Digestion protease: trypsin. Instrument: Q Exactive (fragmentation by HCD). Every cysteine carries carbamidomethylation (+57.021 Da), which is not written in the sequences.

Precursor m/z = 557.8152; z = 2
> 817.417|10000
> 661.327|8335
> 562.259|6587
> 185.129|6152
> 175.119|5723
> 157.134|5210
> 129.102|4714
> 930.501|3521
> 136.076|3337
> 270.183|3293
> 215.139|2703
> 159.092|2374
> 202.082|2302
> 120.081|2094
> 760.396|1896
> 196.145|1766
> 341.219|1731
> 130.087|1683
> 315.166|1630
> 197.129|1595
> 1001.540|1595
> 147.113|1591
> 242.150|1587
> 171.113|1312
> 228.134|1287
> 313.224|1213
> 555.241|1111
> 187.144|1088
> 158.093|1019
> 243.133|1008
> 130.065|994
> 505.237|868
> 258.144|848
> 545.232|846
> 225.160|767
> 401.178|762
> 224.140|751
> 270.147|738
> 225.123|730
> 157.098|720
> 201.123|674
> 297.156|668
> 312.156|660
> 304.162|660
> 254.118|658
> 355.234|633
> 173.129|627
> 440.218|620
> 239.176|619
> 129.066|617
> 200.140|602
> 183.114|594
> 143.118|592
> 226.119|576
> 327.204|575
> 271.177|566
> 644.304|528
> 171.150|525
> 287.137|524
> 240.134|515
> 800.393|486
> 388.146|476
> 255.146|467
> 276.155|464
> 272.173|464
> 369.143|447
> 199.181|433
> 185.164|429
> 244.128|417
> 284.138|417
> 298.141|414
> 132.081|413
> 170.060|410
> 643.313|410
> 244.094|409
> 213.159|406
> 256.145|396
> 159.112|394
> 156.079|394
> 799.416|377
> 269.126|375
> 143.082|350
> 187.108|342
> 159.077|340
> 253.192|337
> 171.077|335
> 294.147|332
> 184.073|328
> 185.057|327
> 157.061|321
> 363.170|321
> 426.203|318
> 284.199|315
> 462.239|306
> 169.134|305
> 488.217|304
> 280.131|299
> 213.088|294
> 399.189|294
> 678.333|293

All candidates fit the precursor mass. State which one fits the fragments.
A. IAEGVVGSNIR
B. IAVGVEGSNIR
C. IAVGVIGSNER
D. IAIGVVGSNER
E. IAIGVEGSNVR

(D)

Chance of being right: 99%
Fragment ions:
- 175.119: y1
- 304.162: y2
- 505.237: y4
- 562.259: y5
- 661.327: y6
- 760.396: y7
- 817.417: y8
- 930.501: y9
- 1001.540: y10
- 185.129: b2
- 355.234: b4
- 158.093: y1-NH3
- 287.137: y2-NH3
- 401.178: y3-NH3
- 545.232: y5-NH3
- 643.313: y6-H2O
- 644.304: y6-NH3
- 800.393: y8-NH3
- 157.134: a2
- 129.102: internal GV-CO
- 143.118: internal IG-CO
- 157.098: internal GV
- 171.113: internal IG
- 184.073: internal SN-H2O
- 202.082: internal SN
- 226.119: internal VGS-H2O
- 242.150: internal AIG
- 244.094: internal NE
- 244.128: internal VGS
- 270.183: internal IGV
- 341.219: internal AIGV
- 388.146: internal GSNE